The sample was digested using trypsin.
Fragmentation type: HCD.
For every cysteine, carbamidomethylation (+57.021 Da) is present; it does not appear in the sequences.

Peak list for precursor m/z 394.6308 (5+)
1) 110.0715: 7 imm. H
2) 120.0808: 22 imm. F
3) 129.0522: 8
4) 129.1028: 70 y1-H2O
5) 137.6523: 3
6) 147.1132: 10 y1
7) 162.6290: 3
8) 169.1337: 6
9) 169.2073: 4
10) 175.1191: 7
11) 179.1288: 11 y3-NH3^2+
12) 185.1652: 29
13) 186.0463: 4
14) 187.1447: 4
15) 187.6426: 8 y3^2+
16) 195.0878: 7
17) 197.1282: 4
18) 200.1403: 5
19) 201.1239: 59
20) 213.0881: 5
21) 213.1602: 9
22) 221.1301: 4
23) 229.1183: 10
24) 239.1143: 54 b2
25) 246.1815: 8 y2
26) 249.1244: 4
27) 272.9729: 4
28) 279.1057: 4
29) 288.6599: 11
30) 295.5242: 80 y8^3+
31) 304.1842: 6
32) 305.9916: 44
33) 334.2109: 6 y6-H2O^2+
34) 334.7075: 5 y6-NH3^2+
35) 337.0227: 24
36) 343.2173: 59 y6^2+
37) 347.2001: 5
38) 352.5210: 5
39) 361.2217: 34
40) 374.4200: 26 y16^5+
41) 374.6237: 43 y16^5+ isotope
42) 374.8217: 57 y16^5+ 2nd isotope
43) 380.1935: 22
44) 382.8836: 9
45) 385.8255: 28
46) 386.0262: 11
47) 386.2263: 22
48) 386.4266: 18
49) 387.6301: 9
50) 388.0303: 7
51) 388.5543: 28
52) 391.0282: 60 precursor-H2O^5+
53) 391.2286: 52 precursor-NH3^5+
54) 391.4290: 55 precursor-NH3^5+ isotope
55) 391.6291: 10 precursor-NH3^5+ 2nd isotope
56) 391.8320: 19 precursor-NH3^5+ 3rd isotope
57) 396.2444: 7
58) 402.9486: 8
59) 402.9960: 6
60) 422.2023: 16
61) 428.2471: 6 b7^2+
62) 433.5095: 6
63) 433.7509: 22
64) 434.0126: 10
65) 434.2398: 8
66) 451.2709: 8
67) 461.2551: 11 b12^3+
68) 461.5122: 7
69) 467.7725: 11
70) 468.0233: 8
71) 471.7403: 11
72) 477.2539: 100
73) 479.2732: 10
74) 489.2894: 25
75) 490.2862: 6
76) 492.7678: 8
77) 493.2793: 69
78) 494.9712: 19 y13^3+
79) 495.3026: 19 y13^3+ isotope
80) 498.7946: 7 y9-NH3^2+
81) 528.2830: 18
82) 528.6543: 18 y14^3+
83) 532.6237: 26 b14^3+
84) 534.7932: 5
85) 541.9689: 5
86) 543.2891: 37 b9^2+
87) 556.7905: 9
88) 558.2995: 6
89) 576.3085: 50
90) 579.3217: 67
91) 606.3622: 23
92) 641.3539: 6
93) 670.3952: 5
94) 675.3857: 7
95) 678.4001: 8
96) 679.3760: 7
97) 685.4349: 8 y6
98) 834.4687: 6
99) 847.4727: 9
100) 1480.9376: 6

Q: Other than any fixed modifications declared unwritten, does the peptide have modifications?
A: Negative.

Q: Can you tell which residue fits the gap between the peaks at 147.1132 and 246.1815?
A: The two peaks differ by 99.0683; this matches valine (V), residue mass 99.0684.

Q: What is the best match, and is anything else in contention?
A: THFTVRLTEAKPVDKVK
Probability: 99%